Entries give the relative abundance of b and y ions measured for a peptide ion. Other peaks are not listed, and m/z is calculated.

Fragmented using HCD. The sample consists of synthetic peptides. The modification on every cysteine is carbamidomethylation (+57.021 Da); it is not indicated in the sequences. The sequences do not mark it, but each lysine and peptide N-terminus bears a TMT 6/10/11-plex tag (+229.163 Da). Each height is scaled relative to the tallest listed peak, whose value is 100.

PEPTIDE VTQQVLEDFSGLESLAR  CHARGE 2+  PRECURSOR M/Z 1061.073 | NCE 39
[175.119,60] [y1+]
[246.156,9] [y2+]
[329.239,100] [b1+]
[359.240,9] [y3+]
[430.286,44] [b2+]
[446.272,50] [y4+]
[558.345,51] [b3+]
[686.403,74] [b4+]
[688.399,13] [y6+]
[745.420,12] [y7+]
[785.472,47] [b5+]
[832.452,11] [y8+]
[898.556,20] [b6+]
[979.521,79] [y9+]
[1027.599,16] [b7+]
[1094.548,16] [y10+]
[1142.625,28] [b8+]
[1223.590,12] [y11+]
[1336.674,20] [y12+]
[1435.743,14] [y13+]
[1675.874,6] [b13+]

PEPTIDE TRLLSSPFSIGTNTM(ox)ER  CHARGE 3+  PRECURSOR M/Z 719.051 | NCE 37
[175.119,41] [y1+]
[244.163,13] [b2++]
[300.705,5] [b3++]
[304.162,12] [y2+]
[331.218,3] [b1+]
[333.647,1] [y5++]
[357.247,4] [b4++]
[400.763,15] [b5++]
[444.279,36] [b6++]
[451.197,2] [y3+]
[487.319,3] [b2+]
[492.806,31] [b7++]
[552.245,5] [y4+]
[566.340,67] [b8++]
[609.856,100] [b9++]
[634.801,2] [y11++]
[666.288,7] [y5+]
[666.398,25] [b10++]
[694.909,31] [b11++]
[745.432,14] [b12++]
[767.335,7] [y6+]
[800.519,4] [b5+]
[802.454,9] [b13++]
[824.357,41] [y7+]
[852.978,4] [b14++]
[887.551,14] [b6+]
[937.441,8] [y8+]
[991.017,2] [b16++]
[1024.473,11] [y9+]
[1131.672,7] [b8+]
[1171.541,4] [y10+]
[1218.704,11] [b9+]

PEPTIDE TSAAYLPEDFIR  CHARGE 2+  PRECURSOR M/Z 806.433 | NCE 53
[175.119,100] [y1+]
[288.203,11] [y2+]
[331.218,37] [b1+]
[418.250,53] [b2+]
[435.271,28] [y3+]
[489.287,75] [b3+]
[550.298,4] [y4+]
[560.324,69] [b4+]
[723.387,17] [b5+]
[776.394,2] [y6+]
[836.472,2] [b6+]

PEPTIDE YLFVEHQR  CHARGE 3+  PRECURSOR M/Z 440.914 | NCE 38
[175.119,24] [y1+]
[220.622,18] [y3++]
[285.143,1] [y4++]
[303.178,24] [y2+]
[334.677,2] [y5++]
[393.234,75] [b1+]
[440.236,44] [y3+]
[506.318,100] [b2+]
[569.279,41] [y4+]
[653.386,48] [b3+]
[668.347,15] [y5+]
[752.454,6] [b4+]
[815.416,3] [y6+]
[881.497,3] [b5+]

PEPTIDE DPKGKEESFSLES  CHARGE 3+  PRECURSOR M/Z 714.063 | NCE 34
[106.050,9] [y1+]
[235.092,3] [y2+]
[345.197,100] [b1+]
[400.258,4] [b3++]
[607.397,1] [b5++]
[671.919,2] [b6++]
[736.440,5] [b7++]
[779.956,5] [b8++]
[853.490,7] [b9++]
[897.006,13] [b10++]
[898.496,24] [y12++]
[953.548,3] [b11++]

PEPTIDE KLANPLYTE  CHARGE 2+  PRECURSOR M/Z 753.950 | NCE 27
[148.060,1] [y1+]
[249.108,8] [y2+]
[412.171,5] [y3+]
[443.300,33] [b4++]
[491.826,23] [b5++]
[548.368,100] [b6++]
[587.428,4] [b1+]
[622.308,11] [y5+]
[629.900,78] [b7++]
[680.424,31] [b8++]
[700.512,3] [b2+]
[771.549,8] [b3+]
[885.592,31] [b4+]
[982.645,1] [b5+]
[1095.729,12] [b6+]
[1258.792,5] [b7+]

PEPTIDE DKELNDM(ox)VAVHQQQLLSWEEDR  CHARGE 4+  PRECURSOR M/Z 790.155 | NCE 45
[175.119,34] [y1+]
[290.146,11] [y2+]
[345.197,8] [b1+]
[351.731,2] [b2++]
[416.252,14] [b3++]
[419.188,8] [y3+]
[472.794,8] [b4++]
[529.816,11] [b5++]
[548.231,4] [y4+]
[587.329,100] [b6++]
[660.847,22] [b7++]
[710.381,10] [b8++]
[734.310,5] [y5+]
[745.900,8] [b9++]
[795.434,3] [b10++]
[821.342,14] [y6+]
[831.498,3] [b3+]
[934.427,12] [y7+]
[1047.510,9] [y8+]
[1173.652,7] [b6+]
[1175.569,6] [y9+]
[1303.628,5] [y10+]
[1431.686,3] [y11+]

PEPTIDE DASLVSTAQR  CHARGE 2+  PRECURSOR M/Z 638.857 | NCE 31
[175.119,98] [y1+]
[303.178,8] [y2+]
[345.197,78] [b1+]
[374.215,9] [y3+]
[416.234,33] [b2+]
[475.262,14] [y4+]
[503.266,38] [b3+]
[562.294,29] [y5+]
[616.350,100] [b4+]
[661.363,24] [y6+]
[715.419,66] [b5+]
[774.447,16] [y7+]
[802.451,27] [b6+]
[861.479,29] [y8+]
[903.498,18] [b7+]
[932.516,68] [y9+]
[974.536,24] [b8+]
[1102.594,26] [b9+]

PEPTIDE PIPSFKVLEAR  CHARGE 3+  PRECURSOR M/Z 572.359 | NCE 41
[175.119,64] [y1+]
[246.156,100] [y2+]
[327.223,5] [b1+]
[375.199,4] [y3+]
[440.307,46] [b2+]
[472.808,1] [y6++]
[488.283,5] [y4+]
[537.360,1] [b3+]
[546.342,3] [y7++]
[564.863,33] [b6++]
[587.351,7] [y5+]
[589.858,3] [y8++]
[614.397,21] [b7++]
[624.392,7] [b4+]
[638.385,70] [y9++]
[670.939,11] [b8++]
[694.927,4] [y10++]
[735.460,18] [b9++]
[770.979,7] [b10++]
[771.460,9] [b5+]
[944.609,2] [y6+]
[1091.677,2] [y7+]
[1178.709,4] [y8+]
[1227.786,2] [b7+]
[1275.762,28] [y9+]
[1388.846,4] [y10+]

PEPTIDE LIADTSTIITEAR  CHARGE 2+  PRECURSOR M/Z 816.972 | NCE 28
[175.119,26] [y1+]
[246.156,82] [y2+]
[343.254,100] [b1+]
[375.199,4] [y3+]
[456.338,67] [b2+]
[476.246,10] [y4+]
[527.375,29] [b3+]
[589.330,6] [y5+]
[642.402,99] [b4+]
[702.414,5] [y6+]
[743.450,11] [b5+]
[803.462,7] [y7+]
[830.482,7] [b6+]
[890.494,12] [y8+]
[931.530,11] [b7+]
[991.542,71] [y9+]
[1044.614,18] [b8+]
[1106.569,20] [y10+]
[1157.698,16] [b9+]
[1177.606,47] [y11+]
[1258.746,6] [b10+]
[1290.690,44] [y12+]
[1387.788,17] [b11+]
[1458.825,7] [b12+]

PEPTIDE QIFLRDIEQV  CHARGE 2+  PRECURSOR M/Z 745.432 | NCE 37
[118.086,5] [y1+]
[246.145,14] [y2+]
[358.229,85] [b1+]
[444.287,17] [b5++]
[471.313,52] [b2+]
[501.800,100] [b6++]
[558.342,13] [b7++]
[618.381,59] [b3+]
[622.864,71] [b8++]
[731.465,31] [b4+]
[872.484,7] [y7+]
[1002.593,8] [b6+]
[1019.552,27] [y8+]
[1132.636,32] [y9+]
[1244.720,12] [b8+]

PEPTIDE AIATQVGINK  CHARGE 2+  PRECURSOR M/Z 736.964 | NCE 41
[301.207,100] [b1+]
[376.276,27] [y1+]
[414.291,60] [b2+]
[485.328,46] [b3+]
[490.319,37] [y2+]
[586.376,29] [b4+]
[603.403,23] [y3+]
[660.424,37] [y4+]
[714.435,38] [b5+]
[759.493,17] [y5+]
[813.503,13] [b6+]
[870.525,24] [b7+]
[887.551,5] [y6+]
[983.609,4] [b8+]
[988.599,7] [y7+]
[1059.636,6] [y8+]
[1097.652,1] [b9+]
[1172.720,2] [y9+]